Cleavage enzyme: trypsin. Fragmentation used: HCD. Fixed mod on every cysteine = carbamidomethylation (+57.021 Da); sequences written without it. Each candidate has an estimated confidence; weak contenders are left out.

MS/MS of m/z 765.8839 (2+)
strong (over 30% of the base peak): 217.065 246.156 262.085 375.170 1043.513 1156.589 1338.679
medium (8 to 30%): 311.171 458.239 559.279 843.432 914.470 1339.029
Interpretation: M(+15.99)NIIEANVATPDAR, probability 0.99
Calculated monoisotopic mass: 1529.7508 Da
Share of listed intensity explained: 81%
Cleavages seen: 8 of 13
Order not shown by the fragments: M1-N2, N7-A9, P11-D12, A13-R14
Peak labels:
246.156 y2
262.085 b2
311.171 b3-CH4SO
375.170 b3
458.239 y4
559.279 y5
843.432 y8
914.470 y9
1043.513 y10
1156.589 y11